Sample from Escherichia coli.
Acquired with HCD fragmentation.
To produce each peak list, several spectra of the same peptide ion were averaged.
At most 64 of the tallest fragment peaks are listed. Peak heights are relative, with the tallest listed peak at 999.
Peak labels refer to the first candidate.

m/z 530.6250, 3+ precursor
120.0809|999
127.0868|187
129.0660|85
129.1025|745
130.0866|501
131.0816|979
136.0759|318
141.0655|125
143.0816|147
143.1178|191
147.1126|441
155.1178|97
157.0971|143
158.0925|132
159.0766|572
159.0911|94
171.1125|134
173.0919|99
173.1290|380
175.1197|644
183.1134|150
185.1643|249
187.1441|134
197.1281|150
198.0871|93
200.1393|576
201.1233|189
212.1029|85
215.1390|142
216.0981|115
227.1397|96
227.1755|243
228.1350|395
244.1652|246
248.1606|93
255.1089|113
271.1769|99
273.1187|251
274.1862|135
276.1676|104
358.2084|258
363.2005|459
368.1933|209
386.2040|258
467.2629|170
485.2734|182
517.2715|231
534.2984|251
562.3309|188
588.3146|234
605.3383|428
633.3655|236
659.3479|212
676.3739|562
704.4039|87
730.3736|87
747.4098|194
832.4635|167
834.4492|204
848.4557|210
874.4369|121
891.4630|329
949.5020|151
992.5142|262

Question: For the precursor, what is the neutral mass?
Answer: By the relation M = (m/z − 1.00728) × 3, M is 1588.853 Da.

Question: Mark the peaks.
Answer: 129.0660 [int. AG]; 131.0816 [a2]; 141.0655 [b2-H2O]; 143.0816 [int. AA]; 143.1178 [int. GI-CO]; 158.0925 [y1-NH3]; 159.0766 [b2]; 171.1125 [int. GI]; 175.1197 [y1]; 187.1441 [int. LT-CO]; 197.1281 [int. LT-H2O]; 198.0871 [b3-H2O]; 215.1390 [int. LT]; 216.0981 [b3]; 228.1350 [int. GGI]; 255.1089 [b4-H2O]; 273.1187 [b4]; 276.1676 [y2]; 358.2084 [a5]; 363.2005 [y3]; 368.1933 [b5-H2O]; 386.2040 [b5]; 467.2629 [b6-H2O]; 485.2734 [b6]; 517.2715 [y4-NH3]; 534.2984 [y4]; 588.3146 [y5-NH3]; 605.3383 [y5]; 659.3479 [y6-NH3]; 676.3739 [y6]; 747.4098 [y7]; 834.4492 [y8]; 874.4369 [y9-NH3]; 891.4630 [y9]; 992.5142 [y10]

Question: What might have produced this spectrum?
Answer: SAGGIVLTGSAAAK[Carbamyl]STR
Conf.: 99%
Alternatives: none

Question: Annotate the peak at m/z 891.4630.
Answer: The annotation at m/z 891.4630 is y9, which stands for the last 9 residues (GSAAAKSTR), charge 1+.

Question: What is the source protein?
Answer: Co-chaperonin GroES (groES, P0A6F9), residues 21 to 37.